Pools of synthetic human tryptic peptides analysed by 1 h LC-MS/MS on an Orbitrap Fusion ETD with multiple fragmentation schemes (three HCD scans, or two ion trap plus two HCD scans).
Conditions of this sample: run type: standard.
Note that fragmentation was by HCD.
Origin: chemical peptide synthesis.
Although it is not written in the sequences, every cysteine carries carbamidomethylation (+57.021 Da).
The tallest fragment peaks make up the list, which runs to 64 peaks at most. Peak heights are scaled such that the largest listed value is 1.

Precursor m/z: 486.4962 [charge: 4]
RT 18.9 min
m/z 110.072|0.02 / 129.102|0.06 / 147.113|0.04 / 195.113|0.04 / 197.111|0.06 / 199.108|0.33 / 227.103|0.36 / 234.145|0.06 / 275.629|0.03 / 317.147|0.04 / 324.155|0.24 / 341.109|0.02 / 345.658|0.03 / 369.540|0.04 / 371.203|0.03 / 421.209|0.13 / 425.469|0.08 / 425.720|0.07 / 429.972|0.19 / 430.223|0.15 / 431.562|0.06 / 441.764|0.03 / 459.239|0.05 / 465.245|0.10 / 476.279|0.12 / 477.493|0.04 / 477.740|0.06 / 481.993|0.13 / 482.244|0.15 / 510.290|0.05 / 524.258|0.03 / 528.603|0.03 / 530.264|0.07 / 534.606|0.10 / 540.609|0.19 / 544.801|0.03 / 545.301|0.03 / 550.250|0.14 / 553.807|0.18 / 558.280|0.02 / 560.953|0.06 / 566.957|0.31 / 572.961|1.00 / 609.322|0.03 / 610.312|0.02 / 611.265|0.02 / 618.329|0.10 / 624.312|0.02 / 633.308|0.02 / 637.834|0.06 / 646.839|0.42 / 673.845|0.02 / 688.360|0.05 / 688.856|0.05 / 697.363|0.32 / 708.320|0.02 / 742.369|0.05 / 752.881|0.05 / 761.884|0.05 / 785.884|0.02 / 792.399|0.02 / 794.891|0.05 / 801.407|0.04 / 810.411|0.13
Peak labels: {"immonium H": 110.07, "y1-H2O": 129.10, "y1": 147.11, "int(PP)": 195.11, "a2": 199.11, "b2": 227.10, "y2": 234.15, "b3": 324.16, "y9 3+": 369.54, "y3": 371.20, "b4": 421.21, "y15 4+": 429.97, "y15 4+ isotope": 430.22, "y11 3+": 431.56, "y7 2+": 441.76, "y12 3+": 465.25, "prec-H2O 4+": 481.99, "prec-NH3 4+": 482.24, "y8 2+": 510.29, "y14 3+": 540.61, "y9-H2O 2+": 544.80, "y9-H2O 2+ isotope": 545.30, "b5": 550.25, "y9 2+": 553.81, "y15 3+": 572.96, "y10-H2O 2+": 609.32, "int(PPETGE)": 611.27, "y10 2+": 618.33, "y11-H2O 2+": 637.83, "y11 2+": 646.84, "y12-H2O 2+": 688.36, "y12-NH3 2+": 688.86, "y12 2+": 697.36, "b7": 708.32, "y13-H2O 2+": 752.88, "y13 2+": 761.88, "y14-H2O 2+": 801.41, "y14 2+": 810.41}
Rank 1: PEPPETGESHLRLEHSK
Match probability: 99%
Chemical formula: C83H131N25O29
Cleavages seen: 12 of 16
Observed mass: 1941.956 Da